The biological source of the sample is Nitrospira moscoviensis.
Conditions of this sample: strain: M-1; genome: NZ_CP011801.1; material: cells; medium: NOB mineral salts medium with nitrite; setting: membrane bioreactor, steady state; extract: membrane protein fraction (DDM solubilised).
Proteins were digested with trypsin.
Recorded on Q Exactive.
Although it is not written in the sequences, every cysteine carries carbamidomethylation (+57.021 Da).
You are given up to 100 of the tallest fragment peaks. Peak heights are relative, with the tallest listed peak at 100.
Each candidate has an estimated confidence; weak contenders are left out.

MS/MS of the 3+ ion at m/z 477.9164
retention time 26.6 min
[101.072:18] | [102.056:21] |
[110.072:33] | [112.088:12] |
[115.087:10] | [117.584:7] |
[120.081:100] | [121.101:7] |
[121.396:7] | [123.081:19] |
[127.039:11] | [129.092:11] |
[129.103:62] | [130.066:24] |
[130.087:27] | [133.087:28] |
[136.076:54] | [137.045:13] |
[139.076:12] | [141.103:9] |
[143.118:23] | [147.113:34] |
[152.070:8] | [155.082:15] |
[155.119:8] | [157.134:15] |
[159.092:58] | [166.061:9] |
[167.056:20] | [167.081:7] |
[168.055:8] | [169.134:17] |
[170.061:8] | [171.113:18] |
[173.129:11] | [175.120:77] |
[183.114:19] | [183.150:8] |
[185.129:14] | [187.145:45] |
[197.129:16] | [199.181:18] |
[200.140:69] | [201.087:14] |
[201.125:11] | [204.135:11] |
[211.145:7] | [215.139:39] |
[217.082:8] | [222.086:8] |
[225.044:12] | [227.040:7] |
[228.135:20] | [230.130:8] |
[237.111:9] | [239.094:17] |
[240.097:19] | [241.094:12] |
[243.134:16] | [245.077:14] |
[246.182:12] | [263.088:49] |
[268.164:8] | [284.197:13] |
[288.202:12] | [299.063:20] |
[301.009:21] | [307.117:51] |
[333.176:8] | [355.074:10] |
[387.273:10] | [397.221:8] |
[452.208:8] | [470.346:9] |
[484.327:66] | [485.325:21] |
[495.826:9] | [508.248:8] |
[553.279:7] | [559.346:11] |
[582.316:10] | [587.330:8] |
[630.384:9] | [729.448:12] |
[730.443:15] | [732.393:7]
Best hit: IEWAEATM(ox)PVLR
Reliability: almost certain
Precursor error: +3.2 ppm
Share of listed intensity explained: 19%
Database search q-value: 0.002
Peak labels: 102.06 is imm E, 112.09 is imm R-NH3, 159.09 is imm W, 175.12 is y1, 215.14 is a2, 243.13 is b2, 288.20 is y2, 387.27 is y3, 484.33 is y4